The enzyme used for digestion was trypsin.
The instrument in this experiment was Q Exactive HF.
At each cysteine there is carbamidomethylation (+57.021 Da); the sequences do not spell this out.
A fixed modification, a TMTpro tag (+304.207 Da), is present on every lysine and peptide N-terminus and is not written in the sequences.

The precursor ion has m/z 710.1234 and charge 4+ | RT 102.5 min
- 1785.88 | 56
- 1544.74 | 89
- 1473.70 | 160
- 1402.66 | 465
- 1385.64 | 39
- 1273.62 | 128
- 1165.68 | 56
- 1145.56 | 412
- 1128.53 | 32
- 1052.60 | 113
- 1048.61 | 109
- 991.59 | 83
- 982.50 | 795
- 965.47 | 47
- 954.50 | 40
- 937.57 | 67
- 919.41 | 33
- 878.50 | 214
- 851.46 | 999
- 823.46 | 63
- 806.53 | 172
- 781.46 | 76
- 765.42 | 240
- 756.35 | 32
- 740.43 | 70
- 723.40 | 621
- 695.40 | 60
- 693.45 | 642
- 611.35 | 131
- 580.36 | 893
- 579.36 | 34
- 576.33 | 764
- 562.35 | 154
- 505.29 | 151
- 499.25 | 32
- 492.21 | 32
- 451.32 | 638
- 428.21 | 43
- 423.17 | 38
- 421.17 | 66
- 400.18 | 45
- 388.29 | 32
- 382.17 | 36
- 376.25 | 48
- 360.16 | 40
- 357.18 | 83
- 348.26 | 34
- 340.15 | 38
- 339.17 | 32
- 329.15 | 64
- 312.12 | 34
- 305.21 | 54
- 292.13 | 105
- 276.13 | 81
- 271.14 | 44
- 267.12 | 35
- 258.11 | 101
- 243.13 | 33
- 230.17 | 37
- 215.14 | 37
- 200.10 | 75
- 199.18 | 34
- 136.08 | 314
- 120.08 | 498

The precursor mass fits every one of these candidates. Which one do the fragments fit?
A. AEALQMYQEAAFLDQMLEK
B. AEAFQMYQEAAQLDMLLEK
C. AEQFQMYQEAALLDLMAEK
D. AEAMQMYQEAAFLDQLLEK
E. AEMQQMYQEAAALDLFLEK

AEAFQMYQEAAQLDMLLEK, labeled B. Compare the matched b and y ions: 6 for A, 19 for B, 4 for C, 7 for D and 5 for E.

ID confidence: confident
Labelled peaks: imm(F) = 120.08 | imm(Y) = 136.08 | internal AQ = 200.10 | internal LE-CO = 215.14 | internal LE = 243.13 | internal QE = 258.11 | internal AAQ = 271.14 | internal FQ = 276.13 | internal YQ = 292.13 | tag ion = 305.21 | internal QEA = 329.15 | a1 = 348.26 | internal QLD = 357.18 | internal LDM = 360.16 | b1 = 376.25 | internal QEAA = 400.18 | internal YQE = 421.17 | internal QMY = 423.17 | internal AQLD = 428.21 | y1 = 451.32 | internal YQEA = 492.21 | b2 = 505.29 | y2-H2O = 562.35 | b3 = 576.33 | y2 = 580.36 | y3 = 693.45 | a4 = 695.40 | b4 = 723.40 | y4 = 806.53 | a5 = 823.46 | b5 = 851.46 | y5 = 937.57 | a6 = 954.50 | b6-NH3 = 965.47 | b6 = 982.50 | y6 = 1052.60 | b7-NH3 = 1128.53 | b7 = 1145.56 | y7 = 1165.68 | b8 = 1273.62 | b9-NH3 = 1385.64 | b9 = 1402.66 | b10 = 1473.70 | b11 = 1544.74 | b13 = 1785.88
Probable second peptide in the scan: FGANAILGVSLAVCK (3+, m/z 710.09): y2 = 611.35 | b5 = 765.42 | y4 = 781.46 | b6 = 878.50 | b7 = 991.59 | b8 = 1048.61